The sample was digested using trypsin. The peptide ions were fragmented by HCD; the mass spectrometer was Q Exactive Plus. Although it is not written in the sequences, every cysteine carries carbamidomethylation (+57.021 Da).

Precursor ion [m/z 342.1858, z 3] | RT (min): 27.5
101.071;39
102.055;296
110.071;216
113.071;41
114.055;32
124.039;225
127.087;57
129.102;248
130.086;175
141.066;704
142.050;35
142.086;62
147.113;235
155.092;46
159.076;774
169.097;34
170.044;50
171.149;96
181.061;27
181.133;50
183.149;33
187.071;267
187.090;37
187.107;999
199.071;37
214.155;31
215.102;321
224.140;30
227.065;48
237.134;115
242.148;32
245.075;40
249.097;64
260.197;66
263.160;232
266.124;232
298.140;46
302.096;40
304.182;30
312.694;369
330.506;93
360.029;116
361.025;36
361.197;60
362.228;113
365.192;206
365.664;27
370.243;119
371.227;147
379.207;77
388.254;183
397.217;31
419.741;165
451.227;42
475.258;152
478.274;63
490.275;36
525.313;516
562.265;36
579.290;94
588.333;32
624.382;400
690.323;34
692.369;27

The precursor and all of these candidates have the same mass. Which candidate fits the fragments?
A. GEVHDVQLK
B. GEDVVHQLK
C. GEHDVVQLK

GEDVVHQLK, option B.

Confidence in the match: near certain, 99%
Peak identities: 147.11 y1+; 260.20 y2+; 388.25 y3+; 525.31 y4+; 263.16 y4++; 624.38 y5+; 312.69 y5++; 362.23 y6++; 419.74 y7++; 187.07 b2+; 302.10 b3+; 129.10 y1-H2O+; 130.09 y1-NH3+; 370.24 y3-H2O+; 371.23 y3-NH3+; 304.18 y5-NH3++; 475.26 y8-H2O++; 159.08 a2+; 187.11 int(DV-CO); 214.16 int(QL-CO); 215.10 int(DV); 227.07 int(ED-H2O); 237.13 int(VH); 242.15 int(QL); 245.08 int(ED); 266.12 int(HQ); 365.19 int(VHQ); 379.21 int(HQL); 451.23 int(DVVH); 478.27 int(VHQL); 101.07 imm Q; 102.06 imm E; 110.07 imm H